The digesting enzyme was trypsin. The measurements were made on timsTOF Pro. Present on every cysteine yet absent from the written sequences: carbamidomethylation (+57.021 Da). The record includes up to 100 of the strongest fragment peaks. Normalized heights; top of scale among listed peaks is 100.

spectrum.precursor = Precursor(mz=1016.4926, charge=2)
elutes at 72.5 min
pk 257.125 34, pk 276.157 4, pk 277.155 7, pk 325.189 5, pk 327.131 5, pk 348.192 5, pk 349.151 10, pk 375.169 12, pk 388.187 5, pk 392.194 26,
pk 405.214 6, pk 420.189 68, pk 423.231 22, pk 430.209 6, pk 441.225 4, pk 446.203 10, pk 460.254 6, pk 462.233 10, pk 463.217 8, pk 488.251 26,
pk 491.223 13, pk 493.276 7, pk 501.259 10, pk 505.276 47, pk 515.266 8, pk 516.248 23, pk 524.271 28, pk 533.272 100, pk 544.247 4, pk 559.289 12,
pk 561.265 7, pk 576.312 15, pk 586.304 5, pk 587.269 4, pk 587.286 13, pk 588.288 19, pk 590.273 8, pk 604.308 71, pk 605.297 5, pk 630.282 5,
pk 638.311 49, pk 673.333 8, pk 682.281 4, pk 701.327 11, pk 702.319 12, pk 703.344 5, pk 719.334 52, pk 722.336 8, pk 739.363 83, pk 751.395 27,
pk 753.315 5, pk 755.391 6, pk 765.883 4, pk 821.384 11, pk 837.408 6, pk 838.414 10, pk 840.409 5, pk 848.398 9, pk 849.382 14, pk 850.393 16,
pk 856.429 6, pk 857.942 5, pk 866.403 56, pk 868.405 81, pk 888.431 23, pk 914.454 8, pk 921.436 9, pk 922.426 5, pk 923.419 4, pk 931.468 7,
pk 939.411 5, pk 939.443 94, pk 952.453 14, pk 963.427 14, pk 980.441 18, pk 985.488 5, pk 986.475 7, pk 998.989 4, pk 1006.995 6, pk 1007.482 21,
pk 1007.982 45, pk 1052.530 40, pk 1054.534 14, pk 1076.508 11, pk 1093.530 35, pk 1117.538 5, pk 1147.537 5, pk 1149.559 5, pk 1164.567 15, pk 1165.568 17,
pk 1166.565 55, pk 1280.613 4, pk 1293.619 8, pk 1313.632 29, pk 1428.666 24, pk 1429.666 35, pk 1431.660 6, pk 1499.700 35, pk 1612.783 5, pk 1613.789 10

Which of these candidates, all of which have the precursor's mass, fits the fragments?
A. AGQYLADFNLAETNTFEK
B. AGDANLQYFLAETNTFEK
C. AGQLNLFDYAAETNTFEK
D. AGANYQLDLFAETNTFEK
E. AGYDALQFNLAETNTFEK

A, sequence AGQYLADFNLAETNTFEK. Matched b and y ions stand at 24 for A, 13 for B, 14 for C, 11 for D and 17 for E.

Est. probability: 99%
Annotated peaks: 257.125 -> b(3); 276.157 -> y(2); 277.155 -> YL internal; 348.192 -> YLA internal; 349.151 -> GQY internal; 392.194 -> a(4); 405.214 -> y(3)-H2O; 420.189 -> b(4); 462.233 -> GQYL internal; 463.217 -> YLAD internal; 505.276 -> a(5); 515.266 -> b(5)-H2O; 516.248 -> b(5)-NH3; 524.271 -> y(4); 533.272 -> b(5); 576.312 -> a(6); 586.304 -> b(6)-H2O; 587.286 -> b(6)-NH3; 604.308 -> b(6); 638.311 -> y(5); 701.327 -> b(7)-H2O; 719.334 -> b(7); 722.336 -> y(6)-NH3; 739.363 -> y(6); 838.414 -> a(8); 848.398 -> b(8)-H2O; 849.382 -> b(8)-NH3; 850.393 -> y(7)-H2O; 866.403 -> b(8); 868.405 -> y(7); 888.431 -> y(15)²⁺; 921.436 -> y(8)-H2O; 922.426 -> y(8)-NH3; 939.443 -> y(8); 952.453 -> y(16)²⁺; 963.427 -> b(9)-NH3; 980.441 -> b(9); 1007.482 -> precursor-H2O²⁺; 1007.982 -> precursor-NH3²⁺; 1052.530 -> y(9); 1076.508 -> b(10)-NH3; 1093.530 -> b(10); 1147.537 -> b(11)-NH3; 1164.567 -> b(11); 1165.568 -> b(11) iso1; 1166.565 -> y(10); 1293.619 -> b(12); 1313.632 -> y(11); 1428.666 -> y(12); 1429.666 -> y(12) iso1; 1499.700 -> y(13); 1612.783 -> y(14); 1613.789 -> y(14) iso1
Probable co-eluting peptide: NAMLAHLYADVIEEEGAGK (2+), giving 430.209 -> b(4); 751.395 -> b(7); 914.454 -> b(8); 931.468 -> y(9); 985.488 -> b(9); 1117.538 -> y(11)